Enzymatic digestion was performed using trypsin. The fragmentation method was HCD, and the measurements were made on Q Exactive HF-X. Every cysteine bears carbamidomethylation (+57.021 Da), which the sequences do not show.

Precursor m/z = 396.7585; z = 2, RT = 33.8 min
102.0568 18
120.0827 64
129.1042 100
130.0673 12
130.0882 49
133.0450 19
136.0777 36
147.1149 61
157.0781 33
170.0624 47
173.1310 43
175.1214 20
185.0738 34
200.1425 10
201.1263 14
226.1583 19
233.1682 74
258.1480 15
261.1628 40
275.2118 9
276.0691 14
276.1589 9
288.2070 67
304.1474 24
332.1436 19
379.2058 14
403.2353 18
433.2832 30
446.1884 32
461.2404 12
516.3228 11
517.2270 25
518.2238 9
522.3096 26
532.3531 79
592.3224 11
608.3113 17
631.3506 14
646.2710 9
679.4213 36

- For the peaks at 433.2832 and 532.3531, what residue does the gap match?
  The separation is 99.0699, consistent with valine (V) at residue mass 99.0684.

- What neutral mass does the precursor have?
  791.502 Da, the result of (m/z minus 1.00728) times 2.

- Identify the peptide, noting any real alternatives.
  LFVGTKK [0.99]

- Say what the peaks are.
  147.1149,y1
275.2118,y2
433.2832,y4
532.3531,y5
679.4213,y6
261.1628,b2
129.1042,y1-H2O
130.0882,y1-NH3
233.1682,a2
258.1480,internal VGT
120.0827,immonium F

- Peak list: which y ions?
  y1, y2, y4, y5 and y6.

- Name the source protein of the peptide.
  Small ribosomal subunit protein uS2 (rpsB, A0ABS7V4V1, Leuconostoc gelidum), residues 68 to 74 (shared; other genes: 4).

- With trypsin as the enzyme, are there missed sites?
  1, after K6.

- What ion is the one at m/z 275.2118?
  The annotation at m/z 275.2118 is y2, which stands for the last 2 residues (KK), charge 1+.